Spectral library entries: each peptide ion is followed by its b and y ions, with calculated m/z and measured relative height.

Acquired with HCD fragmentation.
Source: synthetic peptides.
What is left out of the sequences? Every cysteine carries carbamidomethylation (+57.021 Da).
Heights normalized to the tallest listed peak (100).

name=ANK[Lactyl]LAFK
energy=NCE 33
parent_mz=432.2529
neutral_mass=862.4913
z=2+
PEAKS
MZ = 147.11 I = 100 ann = y1
MZ = 186.09 I = 12 ann = b2
MZ = 294.18 I = 39 ann = y2
MZ = 359.20 I = 8 ann = b6++
MZ = 365.22 I = 33 ann = y3
MZ = 386.20 I = 21 ann = b3
MZ = 478.30 I = 27 ann = y4
MZ = 499.29 I = 5 ann = b4
MZ = 570.32 I = 4 ann = b5
MZ = 678.42 I = 27 ann = y5
MZ = 717.39 I = 4 ann = b6
MZ = 792.46 I = 13 ann = y6
$$$$

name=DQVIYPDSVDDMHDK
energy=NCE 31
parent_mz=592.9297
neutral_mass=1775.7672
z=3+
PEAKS
MZ = 147.11 I = 28 ann = y1
MZ = 200.10 I = 5 ann = y3++
MZ = 244.09 I = 100 ann = b2
MZ = 262.14 I = 8 ann = y2
MZ = 323.14 I = 7 ann = y5++
MZ = 343.16 I = 24 ann = b3
MZ = 380.65 I = 1 ann = y6++
MZ = 399.20 I = 15 ann = y3
MZ = 430.18 I = 5 ann = y7++
MZ = 456.25 I = 13 ann = b4
MZ = 530.24 I = 12 ann = y4
MZ = 531.21 I = 2 ann = y9++
MZ = 579.74 I = 65 ann = y10++
MZ = 619.31 I = 6 ann = b5
MZ = 645.27 I = 8 ann = y5
MZ = 661.27 I = 21 ann = y11++
MZ = 717.81 I = 3 ann = y12++
MZ = 760.29 I = 19 ann = y6
MZ = 859.36 I = 11 ann = y7
MZ = 946.39 I = 19 ann = y8
MZ = 1061.42 I = 11 ann = y9
MZ = 1132.52 I = 1 ann = b10
MZ = 1158.47 I = 39 ann = y10
MZ = 1321.54 I = 5 ann = y11
$$$$

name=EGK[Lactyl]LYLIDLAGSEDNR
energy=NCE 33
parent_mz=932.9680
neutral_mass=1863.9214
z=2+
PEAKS
MZ = 175.12 I = 100 ann = y1
MZ = 187.07 I = 30 ann = b2
MZ = 289.16 I = 34 ann = y2
MZ = 387.19 I = 95 ann = b3
MZ = 677.28 I = 34 ann = y6
MZ = 748.32 I = 25 ann = y7
MZ = 861.41 I = 36 ann = y8
MZ = 976.43 I = 41 ann = y9
MZ = 1089.52 I = 51 ann = y10
MZ = 1365.66 I = 68 ann = y12
$$$$

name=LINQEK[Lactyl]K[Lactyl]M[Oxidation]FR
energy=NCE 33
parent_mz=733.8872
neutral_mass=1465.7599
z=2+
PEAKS
MZ = 175.12 I = 73 ann = y1
MZ = 227.18 I = 65 ann = b2
MZ = 322.19 I = 43 ann = y2
MZ = 341.22 I = 18 ann = b3
MZ = 469.22 I = 54 ann = y3
MZ = 620.80 I = 14 ann = y8++
MZ = 669.34 I = 65 ann = y4
MZ = 869.45 I = 63 ann = y5
MZ = 998.50 I = 81 ann = y6
MZ = 1126.56 I = 27 ann = y7
MZ = 1240.60 I = 100 ann = y8
MZ = 1353.68 I = 9 ann = y9
$$$$

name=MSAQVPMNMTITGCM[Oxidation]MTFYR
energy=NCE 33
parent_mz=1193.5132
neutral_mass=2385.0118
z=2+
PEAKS
MZ = 175.12 I = 40 ann = y1
MZ = 219.08 I = 47 ann = b2
MZ = 290.12 I = 30 ann = b3
MZ = 338.18 I = 19 ann = y2
MZ = 418.18 I = 100 ann = b4
MZ = 485.25 I = 11 ann = y3
MZ = 517.24 I = 34 ann = b5
MZ = 1522.65 I = 13 ann = b14
$$$$

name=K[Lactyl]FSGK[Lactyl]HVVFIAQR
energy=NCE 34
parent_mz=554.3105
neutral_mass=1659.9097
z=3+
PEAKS
MZ = 175.12 I = 21 ann = y1
MZ = 303.18 I = 5 ann = y2
MZ = 348.19 I = 12 ann = b2
MZ = 374.21 I = 20 ann = y3
MZ = 415.21 I = 29 ann = b6++
MZ = 435.22 I = 7 ann = b3
MZ = 464.75 I = 9 ann = b7++
MZ = 485.29 I = 19 ann = y8++
MZ = 487.30 I = 22 ann = y4
MZ = 492.25 I = 4 ann = b4
MZ = 514.28 I = 4 ann = b8++
MZ = 585.34 I = 5 ann = y9++
MZ = 587.82 I = 1 ann = b9++
MZ = 613.85 I = 6 ann = y10++
MZ = 634.37 I = 63 ann = y5
MZ = 657.37 I = 45 ann = y11++
MZ = 692.36 I = 5 ann = b5
MZ = 730.90 I = 23 ann = y12++
MZ = 733.44 I = 100 ann = y6
MZ = 829.42 I = 13 ann = b6
MZ = 832.50 I = 52 ann = y7
MZ = 928.49 I = 3 ann = b7
MZ = 969.56 I = 31 ann = y8
MZ = 1027.56 I = 3 ann = b8
MZ = 1226.70 I = 1 ann = y10
$$$$

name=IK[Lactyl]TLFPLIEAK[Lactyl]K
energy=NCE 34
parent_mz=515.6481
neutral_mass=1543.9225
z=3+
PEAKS
MZ = 147.11 I = 31 ann = y1
MZ = 314.21 I = 26 ann = b2
MZ = 347.23 I = 44 ann = y2
MZ = 415.26 I = 38 ann = b3
MZ = 418.27 I = 58 ann = y3
MZ = 435.77 I = 22 ann = y7++
MZ = 528.34 I = 32 ann = b4
MZ = 547.31 I = 70 ann = y4
MZ = 660.39 I = 100 ann = y5
MZ = 675.41 I = 54 ann = b5
MZ = 772.46 I = 13 ann = b6
MZ = 773.48 I = 22 ann = y6
$$$$

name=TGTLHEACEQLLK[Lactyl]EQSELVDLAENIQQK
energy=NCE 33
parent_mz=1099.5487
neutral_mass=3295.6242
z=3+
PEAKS
MZ = 147.11 I = 82 ann = y1
MZ = 403.23 I = 42 ann = y3
MZ = 630.36 I = 29 ann = y5
MZ = 759.40 I = 50 ann = y6
MZ = 830.44 I = 69 ann = y7
MZ = 943.52 I = 39 ann = y8
MZ = 1058.55 I = 100 ann = y9
MZ = 1157.62 I = 56 ann = y10
MZ = 1810.86 I = 33 ann = b15
$$$$

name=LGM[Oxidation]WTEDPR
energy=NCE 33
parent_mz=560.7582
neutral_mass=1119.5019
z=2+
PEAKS
MZ = 171.11 I = 5 ann = b2
MZ = 175.12 I = 16 ann = y1
MZ = 272.17 I = 100 ann = y2
MZ = 318.15 I = 10 ann = b3
MZ = 387.20 I = 1 ann = y3
MZ = 504.22 I = 1 ann = y8++
MZ = 504.23 I = 1 ann = b4
MZ = 516.24 I = 2 ann = y4
MZ = 617.29 I = 10 ann = y5
MZ = 803.37 I = 15 ann = y6
MZ = 950.40 I = 1 ann = y7
MZ = 1007.43 I = 4 ann = y8
$$$$

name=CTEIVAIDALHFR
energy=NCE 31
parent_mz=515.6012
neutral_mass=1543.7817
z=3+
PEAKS
MZ = 175.12 I = 70 ann = y1
MZ = 230.13 I = 34 ann = y3++
MZ = 262.09 I = 33 ann = b2
MZ = 286.67 I = 8 ann = y4++
MZ = 322.19 I = 56 ann = y2
MZ = 379.70 I = 28 ann = y6++
MZ = 391.13 I = 34 ann = b3
MZ = 436.24 I = 24 ann = y7++
MZ = 459.25 I = 74 ann = y3
MZ = 471.76 I = 33 ann = y8++
MZ = 504.21 I = 16 ann = b4
MZ = 521.30 I = 24 ann = y9++
MZ = 572.33 I = 47 ann = y4
MZ = 577.84 I = 11 ann = y10++
MZ = 603.28 I = 12 ann = b5
MZ = 612.31 I = 4 ann = b11++
MZ = 642.36 I = 6 ann = y11++
MZ = 643.37 I = 66 ann = y5
MZ = 674.32 I = 10 ann = b6
MZ = 758.39 I = 100 ann = y6
MZ = 787.40 I = 3 ann = b7
MZ = 871.48 I = 54 ann = y7
MZ = 902.43 I = 4 ann = b8
MZ = 942.52 I = 57 ann = y8
MZ = 1041.58 I = 32 ann = y9
$$$$

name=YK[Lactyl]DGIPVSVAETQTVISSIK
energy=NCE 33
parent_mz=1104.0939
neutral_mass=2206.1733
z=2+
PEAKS
MZ = 147.11 I = 18 ann = y1
MZ = 347.23 I = 5 ann = y3
MZ = 364.19 I = 33 ann = b2
MZ = 434.26 I = 11 ann = y4
MZ = 479.21 I = 22 ann = b3
MZ = 536.24 I = 37 ann = b4
MZ = 547.34 I = 13 ann = y5
MZ = 646.41 I = 5 ann = y6
MZ = 649.32 I = 10 ann = b5
MZ = 747.46 I = 10 ann = y7
MZ = 875.52 I = 5 ann = y8
MZ = 976.57 I = 7 ann = y9
MZ = 1105.61 I = 9 ann = y10
MZ = 1176.65 I = 21 ann = y11
MZ = 1362.75 I = 19 ann = y13
MZ = 1558.87 I = 100 ann = y15
$$$$

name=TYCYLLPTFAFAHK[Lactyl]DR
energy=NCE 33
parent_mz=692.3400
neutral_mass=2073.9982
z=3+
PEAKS
MZ = 175.12 I = 17 ann = y1
MZ = 265.12 I = 18 ann = b2
MZ = 290.15 I = 5 ann = y2
MZ = 314.16 I = 3 ann = y4++
MZ = 423.22 I = 3 ann = y6++
MZ = 458.74 I = 4 ann = y7++
MZ = 490.26 I = 9 ann = y3
MZ = 532.27 I = 11 ann = y8++
MZ = 582.79 I = 14 ann = y9++
MZ = 627.32 I = 21 ann = y4
MZ = 631.32 I = 63 ann = y10++
MZ = 687.86 I = 20 ann = y11++
MZ = 698.36 I = 22 ann = y5
MZ = 744.40 I = 4 ann = y12++
MZ = 793.38 I = 2 ann = b13++
MZ = 845.43 I = 31 ann = y6
MZ = 916.46 I = 26 ann = y7
MZ = 1063.53 I = 21 ann = y8
MZ = 1164.58 I = 32 ann = y9
MZ = 1261.63 I = 100 ann = y10
MZ = 1374.72 I = 8 ann = y11
MZ = 1487.80 I = 4 ann = y12
$$$$

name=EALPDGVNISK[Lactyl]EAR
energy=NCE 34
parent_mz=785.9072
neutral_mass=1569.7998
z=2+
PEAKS
MZ = 175.12 I = 11 ann = y1
MZ = 201.09 I = 44 ann = b2
MZ = 246.16 I = 10 ann = y2
MZ = 314.17 I = 3 ann = b3
MZ = 375.20 I = 6 ann = y3
MZ = 575.31 I = 6 ann = y4
MZ = 629.33 I = 43 ann = y11++
MZ = 662.35 I = 46 ann = y5
MZ = 685.87 I = 7 ann = y12++
MZ = 775.43 I = 15 ann = y6
MZ = 889.47 I = 63 ann = y7
MZ = 988.54 I = 9 ann = y8
MZ = 1045.56 I = 44 ann = y9
MZ = 1160.59 I = 29 ann = y10
MZ = 1257.64 I = 100 ann = y11
MZ = 1370.73 I = 2 ann = y12
$$$$